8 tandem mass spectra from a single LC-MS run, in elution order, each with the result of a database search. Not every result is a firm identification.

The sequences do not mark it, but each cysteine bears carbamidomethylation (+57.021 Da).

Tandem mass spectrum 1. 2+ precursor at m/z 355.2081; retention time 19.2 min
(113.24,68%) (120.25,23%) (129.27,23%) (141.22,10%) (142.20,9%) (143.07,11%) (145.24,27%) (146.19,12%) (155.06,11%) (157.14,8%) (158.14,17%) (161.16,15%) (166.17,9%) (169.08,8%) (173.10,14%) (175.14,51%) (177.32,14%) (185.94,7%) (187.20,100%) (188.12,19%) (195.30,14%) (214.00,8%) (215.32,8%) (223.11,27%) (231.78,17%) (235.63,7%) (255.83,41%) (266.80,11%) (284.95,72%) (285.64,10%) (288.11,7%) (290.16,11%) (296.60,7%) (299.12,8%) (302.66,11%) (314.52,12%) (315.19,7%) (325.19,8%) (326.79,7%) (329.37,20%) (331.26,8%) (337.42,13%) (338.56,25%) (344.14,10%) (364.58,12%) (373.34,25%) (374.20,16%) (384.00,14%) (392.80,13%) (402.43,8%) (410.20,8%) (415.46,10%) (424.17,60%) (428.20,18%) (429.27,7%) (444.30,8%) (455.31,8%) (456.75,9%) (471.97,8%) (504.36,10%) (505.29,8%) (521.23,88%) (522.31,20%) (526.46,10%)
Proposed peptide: unassigned

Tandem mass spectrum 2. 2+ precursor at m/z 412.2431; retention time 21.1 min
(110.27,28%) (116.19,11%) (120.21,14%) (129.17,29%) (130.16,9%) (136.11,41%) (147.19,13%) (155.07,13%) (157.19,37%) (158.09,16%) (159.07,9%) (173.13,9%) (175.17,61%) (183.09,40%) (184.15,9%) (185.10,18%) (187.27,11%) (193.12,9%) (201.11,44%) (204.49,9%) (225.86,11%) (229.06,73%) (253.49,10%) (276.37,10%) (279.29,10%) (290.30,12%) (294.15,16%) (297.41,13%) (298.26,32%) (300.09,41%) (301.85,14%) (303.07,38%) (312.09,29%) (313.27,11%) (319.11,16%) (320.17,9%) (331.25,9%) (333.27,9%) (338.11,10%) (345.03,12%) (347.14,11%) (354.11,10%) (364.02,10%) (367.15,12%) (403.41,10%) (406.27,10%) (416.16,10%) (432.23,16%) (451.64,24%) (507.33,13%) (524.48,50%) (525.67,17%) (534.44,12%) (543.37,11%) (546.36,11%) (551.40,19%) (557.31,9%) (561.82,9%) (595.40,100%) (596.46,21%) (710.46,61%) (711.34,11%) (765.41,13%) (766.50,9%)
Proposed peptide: LDALVHR
Est. probability: 75%
Ions assigned: y1 = 175.17, y2 = 312.09, y4 = 524.48, y5 = 595.40, y5^2 = 298.26, y6 = 710.46, b2 = 229.06, b3 = 300.09, y1-18 = 157.19, y2-18 = 294.15, a2 = 201.11, precursor-18^2 = 403.41, H immonium = 110.27, y4 M+1 = 525.67, y5 M+1 = 596.46, y6 M+1 = 711.34

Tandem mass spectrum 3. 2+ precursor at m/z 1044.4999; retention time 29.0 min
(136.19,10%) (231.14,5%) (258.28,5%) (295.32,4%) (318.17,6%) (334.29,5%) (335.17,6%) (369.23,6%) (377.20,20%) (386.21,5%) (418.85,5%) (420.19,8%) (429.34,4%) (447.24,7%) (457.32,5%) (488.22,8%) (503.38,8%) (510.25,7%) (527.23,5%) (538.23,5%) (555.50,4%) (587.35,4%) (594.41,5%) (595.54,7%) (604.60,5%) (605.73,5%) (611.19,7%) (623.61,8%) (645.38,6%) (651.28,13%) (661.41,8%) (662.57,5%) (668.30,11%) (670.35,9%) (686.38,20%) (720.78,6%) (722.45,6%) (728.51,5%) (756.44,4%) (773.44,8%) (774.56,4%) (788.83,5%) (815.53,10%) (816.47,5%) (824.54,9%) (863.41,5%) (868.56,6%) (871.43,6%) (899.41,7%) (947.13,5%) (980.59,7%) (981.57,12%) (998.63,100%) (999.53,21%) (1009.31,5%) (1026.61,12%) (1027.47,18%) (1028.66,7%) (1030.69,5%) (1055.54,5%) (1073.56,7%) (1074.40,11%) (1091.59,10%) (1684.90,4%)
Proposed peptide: no peptide assigned

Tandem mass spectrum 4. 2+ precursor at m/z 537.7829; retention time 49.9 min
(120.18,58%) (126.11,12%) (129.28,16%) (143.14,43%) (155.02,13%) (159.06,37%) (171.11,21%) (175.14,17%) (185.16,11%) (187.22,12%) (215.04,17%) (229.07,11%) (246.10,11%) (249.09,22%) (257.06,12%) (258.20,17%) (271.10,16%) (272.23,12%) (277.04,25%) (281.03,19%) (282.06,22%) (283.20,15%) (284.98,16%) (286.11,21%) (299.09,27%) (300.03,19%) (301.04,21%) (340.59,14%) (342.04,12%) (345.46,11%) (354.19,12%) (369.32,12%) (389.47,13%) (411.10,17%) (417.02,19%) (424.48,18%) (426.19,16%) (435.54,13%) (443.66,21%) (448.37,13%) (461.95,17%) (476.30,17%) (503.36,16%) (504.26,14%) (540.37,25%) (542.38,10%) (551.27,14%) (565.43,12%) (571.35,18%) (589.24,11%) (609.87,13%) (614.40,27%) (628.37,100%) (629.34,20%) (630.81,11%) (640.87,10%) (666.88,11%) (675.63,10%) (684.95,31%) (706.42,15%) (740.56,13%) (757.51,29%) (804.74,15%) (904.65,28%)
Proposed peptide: AVFEGPDALR
Est. probability: 70%
Ions assigned: y1 = 175.14, y5 = 571.35, y6 = 628.37, y7 = 757.51, b2 = 171.11, a2 = 143.14, F immonium = 120.18, y6 M+1 = 629.34

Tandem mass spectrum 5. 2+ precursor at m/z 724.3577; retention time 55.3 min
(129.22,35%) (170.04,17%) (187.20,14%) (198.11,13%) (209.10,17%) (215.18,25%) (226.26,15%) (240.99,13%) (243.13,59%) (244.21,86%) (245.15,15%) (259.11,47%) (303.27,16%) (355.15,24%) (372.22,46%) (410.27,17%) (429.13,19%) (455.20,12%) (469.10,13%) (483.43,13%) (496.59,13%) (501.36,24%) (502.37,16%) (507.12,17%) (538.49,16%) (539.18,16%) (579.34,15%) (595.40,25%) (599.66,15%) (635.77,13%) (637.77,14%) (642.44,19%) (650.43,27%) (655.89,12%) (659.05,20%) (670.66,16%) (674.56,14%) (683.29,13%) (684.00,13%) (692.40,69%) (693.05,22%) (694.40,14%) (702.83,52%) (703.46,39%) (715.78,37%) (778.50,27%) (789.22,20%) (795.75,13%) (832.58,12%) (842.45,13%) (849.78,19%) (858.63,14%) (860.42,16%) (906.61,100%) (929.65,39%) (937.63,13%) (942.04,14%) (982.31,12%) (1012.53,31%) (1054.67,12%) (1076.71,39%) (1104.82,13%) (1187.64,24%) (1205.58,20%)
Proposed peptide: unidentified

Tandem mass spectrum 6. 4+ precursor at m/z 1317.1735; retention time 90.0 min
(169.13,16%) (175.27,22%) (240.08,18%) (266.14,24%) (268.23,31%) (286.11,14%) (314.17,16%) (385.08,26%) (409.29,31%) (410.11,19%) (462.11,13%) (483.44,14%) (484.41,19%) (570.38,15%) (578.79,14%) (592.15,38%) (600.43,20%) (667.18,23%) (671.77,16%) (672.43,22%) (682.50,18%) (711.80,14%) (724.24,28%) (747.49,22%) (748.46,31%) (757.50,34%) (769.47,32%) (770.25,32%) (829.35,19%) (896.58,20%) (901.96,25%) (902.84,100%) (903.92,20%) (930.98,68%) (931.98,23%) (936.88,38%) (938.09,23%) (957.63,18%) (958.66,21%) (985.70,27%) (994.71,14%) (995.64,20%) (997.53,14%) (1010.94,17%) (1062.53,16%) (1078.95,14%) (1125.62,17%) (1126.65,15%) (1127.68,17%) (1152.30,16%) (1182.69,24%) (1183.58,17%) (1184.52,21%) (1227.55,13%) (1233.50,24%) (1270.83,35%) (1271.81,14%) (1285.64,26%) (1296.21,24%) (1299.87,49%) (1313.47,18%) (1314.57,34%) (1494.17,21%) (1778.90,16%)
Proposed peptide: unknown

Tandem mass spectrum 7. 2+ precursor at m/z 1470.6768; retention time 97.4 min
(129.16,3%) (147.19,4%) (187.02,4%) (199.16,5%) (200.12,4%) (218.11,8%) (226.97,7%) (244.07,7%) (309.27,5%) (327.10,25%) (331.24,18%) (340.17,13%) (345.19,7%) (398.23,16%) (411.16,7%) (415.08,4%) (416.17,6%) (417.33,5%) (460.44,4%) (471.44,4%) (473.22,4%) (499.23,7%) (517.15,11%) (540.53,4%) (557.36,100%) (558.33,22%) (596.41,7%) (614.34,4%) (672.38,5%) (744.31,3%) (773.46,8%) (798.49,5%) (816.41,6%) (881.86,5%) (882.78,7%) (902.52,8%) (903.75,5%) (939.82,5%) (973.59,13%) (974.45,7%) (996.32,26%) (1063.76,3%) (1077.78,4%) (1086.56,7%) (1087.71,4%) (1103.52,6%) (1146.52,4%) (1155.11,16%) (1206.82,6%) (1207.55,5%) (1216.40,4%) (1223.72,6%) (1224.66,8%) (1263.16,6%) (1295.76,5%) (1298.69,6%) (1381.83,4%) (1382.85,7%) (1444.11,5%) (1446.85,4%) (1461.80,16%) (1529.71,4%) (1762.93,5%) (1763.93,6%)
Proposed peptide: no reliable match

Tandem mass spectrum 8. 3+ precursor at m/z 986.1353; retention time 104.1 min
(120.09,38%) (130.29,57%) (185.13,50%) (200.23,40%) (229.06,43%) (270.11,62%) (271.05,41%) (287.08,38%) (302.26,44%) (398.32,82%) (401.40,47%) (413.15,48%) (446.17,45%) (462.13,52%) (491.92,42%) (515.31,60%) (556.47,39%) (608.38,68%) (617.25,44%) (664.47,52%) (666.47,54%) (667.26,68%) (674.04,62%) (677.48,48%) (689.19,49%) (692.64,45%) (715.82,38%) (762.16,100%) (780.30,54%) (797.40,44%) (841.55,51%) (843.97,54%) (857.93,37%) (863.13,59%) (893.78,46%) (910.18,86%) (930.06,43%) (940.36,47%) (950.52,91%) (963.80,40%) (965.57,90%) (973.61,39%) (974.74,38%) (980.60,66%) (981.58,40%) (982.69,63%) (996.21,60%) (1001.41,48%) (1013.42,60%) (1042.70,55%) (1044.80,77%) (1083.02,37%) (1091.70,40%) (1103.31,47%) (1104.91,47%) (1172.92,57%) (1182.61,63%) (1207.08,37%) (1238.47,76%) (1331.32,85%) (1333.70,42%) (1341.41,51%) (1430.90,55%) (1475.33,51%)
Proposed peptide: no confident match

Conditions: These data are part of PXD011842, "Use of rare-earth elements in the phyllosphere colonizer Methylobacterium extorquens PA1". The sample was sourced from Methylorubrum extorquens PA1. Proteolytic enzyme: trypsin. Fragmentation by HCD; spectra measured on Orbitrap Fusion. MS2 resolution: low (0.5 m/z tolerance).